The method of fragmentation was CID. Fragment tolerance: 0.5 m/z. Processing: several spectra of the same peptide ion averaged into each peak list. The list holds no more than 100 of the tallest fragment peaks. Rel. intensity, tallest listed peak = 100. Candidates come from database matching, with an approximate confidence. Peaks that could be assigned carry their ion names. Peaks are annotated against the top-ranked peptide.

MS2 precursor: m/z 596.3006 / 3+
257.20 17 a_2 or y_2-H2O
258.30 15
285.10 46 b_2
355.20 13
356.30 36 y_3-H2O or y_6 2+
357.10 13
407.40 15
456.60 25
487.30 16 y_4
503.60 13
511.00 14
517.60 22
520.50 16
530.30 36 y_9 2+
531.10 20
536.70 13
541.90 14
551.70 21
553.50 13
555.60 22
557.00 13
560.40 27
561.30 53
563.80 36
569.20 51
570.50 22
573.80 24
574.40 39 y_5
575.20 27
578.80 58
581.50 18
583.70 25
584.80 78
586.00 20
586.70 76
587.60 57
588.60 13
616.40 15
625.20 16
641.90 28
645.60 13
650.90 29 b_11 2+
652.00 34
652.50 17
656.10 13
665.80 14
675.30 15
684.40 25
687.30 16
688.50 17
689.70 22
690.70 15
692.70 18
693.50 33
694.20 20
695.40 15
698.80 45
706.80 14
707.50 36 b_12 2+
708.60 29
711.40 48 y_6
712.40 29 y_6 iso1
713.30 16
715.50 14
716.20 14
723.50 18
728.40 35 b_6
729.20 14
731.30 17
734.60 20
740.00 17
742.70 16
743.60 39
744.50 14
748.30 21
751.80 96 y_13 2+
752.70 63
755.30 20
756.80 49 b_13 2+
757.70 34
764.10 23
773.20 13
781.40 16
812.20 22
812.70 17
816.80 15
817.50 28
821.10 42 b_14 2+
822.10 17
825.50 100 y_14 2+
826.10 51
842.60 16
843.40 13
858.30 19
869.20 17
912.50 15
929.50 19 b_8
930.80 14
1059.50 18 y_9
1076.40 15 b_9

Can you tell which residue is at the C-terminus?
Residue: lysine (K).

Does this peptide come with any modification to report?
Modifications to report: none.

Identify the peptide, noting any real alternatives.
HFSNLENSFHSLVQK
Probability: 0.99

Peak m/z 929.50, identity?
You are looking at b_8 at m/z 929.50, which corresponds to the first 8 residues (HFSNLENS), charge 1+.

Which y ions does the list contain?
y4, y5, y6, y9, y13 and y14.

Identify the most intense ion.
The peak at m/z 825.50 comes from y_14 2+, that is, the last 14 residues (FSNLENSFHSLVQK), charge 2+.

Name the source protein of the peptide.
Myosin-51 (myo51, O74805), residues 1220 to 1234.